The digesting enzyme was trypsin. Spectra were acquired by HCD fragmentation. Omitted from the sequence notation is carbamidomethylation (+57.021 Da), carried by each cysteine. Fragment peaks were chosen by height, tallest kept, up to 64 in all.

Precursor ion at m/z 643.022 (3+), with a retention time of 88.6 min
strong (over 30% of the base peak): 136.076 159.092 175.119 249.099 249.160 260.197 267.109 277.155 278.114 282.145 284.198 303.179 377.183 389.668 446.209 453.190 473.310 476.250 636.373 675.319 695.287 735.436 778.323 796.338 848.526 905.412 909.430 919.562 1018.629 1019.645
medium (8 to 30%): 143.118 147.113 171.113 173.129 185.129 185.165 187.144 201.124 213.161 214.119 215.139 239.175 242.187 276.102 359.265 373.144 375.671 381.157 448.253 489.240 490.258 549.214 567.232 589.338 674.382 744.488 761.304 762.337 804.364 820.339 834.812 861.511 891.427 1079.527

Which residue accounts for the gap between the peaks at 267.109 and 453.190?
The peaks are 186.081 apart, matching tryptophan (W) with residue mass 186.079.

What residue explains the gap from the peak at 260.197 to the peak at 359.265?
They sit 99.068 apart, and that matches valine (V) (residue mass 99.068).

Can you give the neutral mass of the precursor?
From (m/z − 1.00728) × 3 we get 1926.044 Da.

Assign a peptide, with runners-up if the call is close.
1. EHWNQTIVALVYNVLK 0.99

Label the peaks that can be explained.
y5 (636.37), y6 (735.44), b6-H2O (778.32), Imm-Y (136.08), y7 (848.53), y8 (919.56), b6 (796.34), internal-VYN (377.18), y9 (1018.63), b6-H2O(2+) (389.67), internal-YN (278.11), b3 (453.19), b7-H2O(2+) (446.21), b7 (909.43), Imm-W (159.09), b2 (267.11), b2-H2O (249.10), internal-VYNV (476.25), y2 (260.20), b5 (695.29), internal-IVA (284.20), y4 (473.31), internal-IV-CO (185.17), y1 (147.11), internal-IV (213.16), y3 (359.27), b9 (1079.53), b4 (567.23), internal-AL (185.13), internal-TI (215.14), internal-NV (214.12), internal-VA (171.11), internal-TI-CO (187.14), internal-VA-CO (143.12), y2-H2O (242.19)

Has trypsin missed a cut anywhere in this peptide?
None.